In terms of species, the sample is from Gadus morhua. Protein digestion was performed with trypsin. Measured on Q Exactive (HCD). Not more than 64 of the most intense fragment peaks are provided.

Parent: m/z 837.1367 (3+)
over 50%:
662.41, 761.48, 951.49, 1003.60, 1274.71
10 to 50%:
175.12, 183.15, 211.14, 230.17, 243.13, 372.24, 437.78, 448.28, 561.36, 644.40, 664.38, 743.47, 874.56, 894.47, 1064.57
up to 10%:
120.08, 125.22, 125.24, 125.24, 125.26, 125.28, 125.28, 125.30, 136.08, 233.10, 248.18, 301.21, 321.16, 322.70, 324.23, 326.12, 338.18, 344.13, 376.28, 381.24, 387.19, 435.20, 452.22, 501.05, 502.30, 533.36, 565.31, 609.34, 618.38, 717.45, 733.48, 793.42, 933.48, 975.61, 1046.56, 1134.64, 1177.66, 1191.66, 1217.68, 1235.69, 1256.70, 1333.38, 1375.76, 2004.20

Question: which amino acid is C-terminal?
Arginine, i.e. R.

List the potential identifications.
1. [+229.1629]-AFITVLEMTPILGTEVINYR [99%]

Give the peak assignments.
m/z 175.12: y1+ +R
m/z 338.18: y2+ +Y
m/z 452.22: y3+ +N
m/z 565.31: y4+ +I
m/z 664.38: y5+ +V
m/z 793.42: y6+ +E
m/z 894.47: y7+ +T
m/z 951.49: y8+ +G
m/z 1064.57: y9+ +L
m/z 1177.66: y10+ +I
m/z 1274.71: y11+ +P
m/z 1375.76: y12+ +T
m/z 301.21: b1+ +[+229.1629]-A
m/z 448.28: b2+ +F
m/z 561.36: b3+ +I
m/z 662.41: b4+ +T
m/z 761.48: b5+ +V
m/z 874.56: b6+ +L
m/z 1003.60: b7+ +E
m/z 1134.64: b8+ +M
m/z 1235.69: b9+ +T
m/z 321.16: y2-NH3+
m/z 435.20: y3-NH3+
m/z 933.48: y8-H2O+
m/z 1046.56: y9-H2O+
m/z 1256.70: y11-H2O+
m/z 644.40: b4-H2O+
m/z 743.47: b5-H2O+
m/z 1217.68: b9-H2O+
m/z 533.36: a3+
m/z 733.48: a5+
m/z 975.61: a7+
m/z 183.15: int. PI-CO
m/z 211.14: int. PI
m/z 233.10: int. MT
m/z 243.13: int. LE
m/z 324.23: int. PIL
m/z 387.19: int. GTEV
m/z 120.08: imm(F)
m/z 136.08: imm(Y)
m/z 230.17: intact tag

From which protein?
Gephyrin a (gphna, A0A8C5B4M0), residues 442 to 461.

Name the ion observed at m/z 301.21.
The peak at m/z 301.21 is b1+: the first residue (A), charge 1+.

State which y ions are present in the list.
y1, y2, y3, y4, y5, y6, y7, y8, y9, y10, y11 and y12.